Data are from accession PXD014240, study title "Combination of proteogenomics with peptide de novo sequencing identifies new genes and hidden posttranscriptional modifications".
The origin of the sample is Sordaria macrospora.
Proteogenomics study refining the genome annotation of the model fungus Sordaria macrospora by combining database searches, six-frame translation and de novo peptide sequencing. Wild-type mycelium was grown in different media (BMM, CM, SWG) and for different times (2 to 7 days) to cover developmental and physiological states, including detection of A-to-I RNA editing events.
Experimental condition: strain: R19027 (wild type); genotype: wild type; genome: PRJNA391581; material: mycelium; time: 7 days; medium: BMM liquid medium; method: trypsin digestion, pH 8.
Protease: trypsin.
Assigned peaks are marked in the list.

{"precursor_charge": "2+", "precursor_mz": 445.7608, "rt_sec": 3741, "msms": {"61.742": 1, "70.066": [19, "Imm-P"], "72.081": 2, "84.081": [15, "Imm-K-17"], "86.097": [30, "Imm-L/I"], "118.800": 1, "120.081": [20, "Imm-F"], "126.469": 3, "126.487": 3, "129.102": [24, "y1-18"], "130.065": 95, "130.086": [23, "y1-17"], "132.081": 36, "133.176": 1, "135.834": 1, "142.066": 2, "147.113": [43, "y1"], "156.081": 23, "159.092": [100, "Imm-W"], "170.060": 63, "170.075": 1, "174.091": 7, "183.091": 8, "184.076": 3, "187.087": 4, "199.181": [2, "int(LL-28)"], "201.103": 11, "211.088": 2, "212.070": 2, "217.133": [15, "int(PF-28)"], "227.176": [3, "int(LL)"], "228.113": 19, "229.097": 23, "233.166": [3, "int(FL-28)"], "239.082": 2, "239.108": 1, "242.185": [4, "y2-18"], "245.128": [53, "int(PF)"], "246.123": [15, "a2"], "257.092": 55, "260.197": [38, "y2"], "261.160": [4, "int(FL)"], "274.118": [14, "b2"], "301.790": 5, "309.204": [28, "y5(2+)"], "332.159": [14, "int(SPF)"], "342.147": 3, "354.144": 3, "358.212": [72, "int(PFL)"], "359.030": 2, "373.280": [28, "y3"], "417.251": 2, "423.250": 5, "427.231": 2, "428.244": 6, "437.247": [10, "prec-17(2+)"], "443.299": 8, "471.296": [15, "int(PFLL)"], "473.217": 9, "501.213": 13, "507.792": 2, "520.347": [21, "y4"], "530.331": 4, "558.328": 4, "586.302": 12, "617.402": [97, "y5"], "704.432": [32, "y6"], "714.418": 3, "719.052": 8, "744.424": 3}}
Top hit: WSPFLLK [0.99]
Mods: none; Elemental formula: C46H67N9O9; Error: +1.0 ppm; Intensity explained: 61%; Bonds covered: 6 of 6; Protein match: Zn(2)-C6 fungal-type domain-containing protein (SMACR_05455, A0A8S8ZN00); Position in protein: 506-512; Taxon: Sordaria macrospora